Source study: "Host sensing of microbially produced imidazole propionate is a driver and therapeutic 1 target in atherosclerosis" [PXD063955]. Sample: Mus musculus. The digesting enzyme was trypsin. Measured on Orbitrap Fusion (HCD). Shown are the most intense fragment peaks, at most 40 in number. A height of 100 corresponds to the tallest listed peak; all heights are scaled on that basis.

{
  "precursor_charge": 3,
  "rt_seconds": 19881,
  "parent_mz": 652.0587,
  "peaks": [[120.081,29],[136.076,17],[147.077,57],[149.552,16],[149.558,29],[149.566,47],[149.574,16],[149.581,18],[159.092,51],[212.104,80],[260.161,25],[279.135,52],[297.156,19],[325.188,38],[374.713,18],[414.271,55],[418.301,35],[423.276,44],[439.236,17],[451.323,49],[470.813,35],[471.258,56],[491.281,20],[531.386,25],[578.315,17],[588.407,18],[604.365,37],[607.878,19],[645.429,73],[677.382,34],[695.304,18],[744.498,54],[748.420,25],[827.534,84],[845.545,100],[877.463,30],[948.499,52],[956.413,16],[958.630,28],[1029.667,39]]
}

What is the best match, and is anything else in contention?
(+304.21)-LLGGVTIAQGGVLPNIQ
Est. probability: 0.99
Could also be: none close

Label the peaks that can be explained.
147.077 -> y1; 260.161 -> y2; 325.188 -> internal LPN; 418.301 -> b1; 471.258 -> y4; 531.386 -> b2; 588.407 -> b3; 645.429 -> b4; 744.498 -> b5; 827.534 -> b6-H2O; 845.545 -> b6; 958.630 -> b7; 1029.667 -> b8